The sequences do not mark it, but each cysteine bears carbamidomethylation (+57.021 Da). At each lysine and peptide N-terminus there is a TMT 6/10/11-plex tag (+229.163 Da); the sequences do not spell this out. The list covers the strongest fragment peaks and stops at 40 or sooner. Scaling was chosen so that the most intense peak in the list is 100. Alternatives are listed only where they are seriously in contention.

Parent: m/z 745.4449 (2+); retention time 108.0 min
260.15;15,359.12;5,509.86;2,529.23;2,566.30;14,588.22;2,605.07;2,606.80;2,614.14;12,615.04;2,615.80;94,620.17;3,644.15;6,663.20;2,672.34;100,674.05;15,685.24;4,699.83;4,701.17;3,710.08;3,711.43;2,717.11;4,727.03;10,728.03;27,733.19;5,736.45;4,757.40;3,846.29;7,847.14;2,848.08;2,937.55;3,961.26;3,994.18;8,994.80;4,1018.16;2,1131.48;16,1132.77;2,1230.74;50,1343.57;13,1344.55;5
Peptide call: YQVLLDGLVLQ
P(correct): 99%
Runners-up: -
Modified residues: only the fixed ones
Chemical formula: C67[13C]4H117N14[15N]O19
Precursor mass error: -0.2 ppm
Protein: V-type proton ATPase subunit E 1 (Atp6v1e1, P50518)
Residues: 112-122
Protein's organism: Mus musculus
Precursor neutral mass: 1488.875 Da
Cleavage: one end was not made by the enzyme
Annotated peaks:
- y(2), 260.15
- y(3), 359.12
- y(5), 529.23
- b(3), 620.17
- y(6), 644.15
- b(4), 733.19
- prec-H2O++, 736.45
- y(7), 757.40
- b(5), 846.29
- b(5) iso1, 847.14
- b(6), 961.26
- b(8), 1131.48
- b(9), 1230.74
- b(10), 1343.57
- b(10) iso1, 1344.55

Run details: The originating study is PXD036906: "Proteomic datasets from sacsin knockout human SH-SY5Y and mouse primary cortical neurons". Taxon: Mus musculus. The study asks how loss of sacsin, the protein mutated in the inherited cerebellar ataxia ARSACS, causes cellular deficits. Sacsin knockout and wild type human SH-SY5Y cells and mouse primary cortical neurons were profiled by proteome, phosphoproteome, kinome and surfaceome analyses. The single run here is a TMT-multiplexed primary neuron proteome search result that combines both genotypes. Cleaved with trypsin. Fragment ions were generated by CID. Fragment tolerance: 0.5 m/z.